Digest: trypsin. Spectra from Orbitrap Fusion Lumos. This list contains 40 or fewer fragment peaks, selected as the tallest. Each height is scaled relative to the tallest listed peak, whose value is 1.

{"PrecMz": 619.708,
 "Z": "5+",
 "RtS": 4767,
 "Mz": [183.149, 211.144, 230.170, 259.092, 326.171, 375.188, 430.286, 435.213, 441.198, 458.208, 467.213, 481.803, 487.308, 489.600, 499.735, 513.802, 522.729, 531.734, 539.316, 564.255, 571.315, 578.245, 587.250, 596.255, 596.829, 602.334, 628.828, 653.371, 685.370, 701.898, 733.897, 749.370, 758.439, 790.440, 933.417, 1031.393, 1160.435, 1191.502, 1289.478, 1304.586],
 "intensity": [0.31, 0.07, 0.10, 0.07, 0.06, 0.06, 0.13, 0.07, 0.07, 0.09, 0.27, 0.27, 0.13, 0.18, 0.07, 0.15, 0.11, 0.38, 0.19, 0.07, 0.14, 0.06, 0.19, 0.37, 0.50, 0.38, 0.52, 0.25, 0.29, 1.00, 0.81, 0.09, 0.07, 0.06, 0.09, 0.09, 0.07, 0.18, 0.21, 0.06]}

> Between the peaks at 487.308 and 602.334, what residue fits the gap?
The gap is 115.026, which matches aspartate (D), residue mass 115.027.

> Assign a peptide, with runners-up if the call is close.
[TMT6plex]-SLGDM[Oxidation]S[Phospho]DEELLLPIDDYLAM[Oxidation]K[TMT6plex]R (99%)

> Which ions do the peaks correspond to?
y6++ (513.80); y7++ (571.32); y8++ (628.83); y9++ (685.37); y10++ (733.90); y10+++ (489.60); y11++ (790.44); b2 (430.29); b3 (487.31); b4 (602.33); b5 (749.37); b7 (1031.39); b8 (1160.44); b9 (1289.48); y6-CH4SO++ (481.80); y7-CH4SO++ (539.32); y8-CH4SO++ (596.83); y9-CH4SO++ (653.37); y10-CH4SO++ (701.90); y11-CH4SO++ (758.44); b7-H3PO4 (933.42); b9-H3PO4 (1191.50); LP-CO internal (183.15); LP internal (211.14); EE internal (259.09); PID internal (326.17); PIDD internal (441.20); cleaved tag (230.17)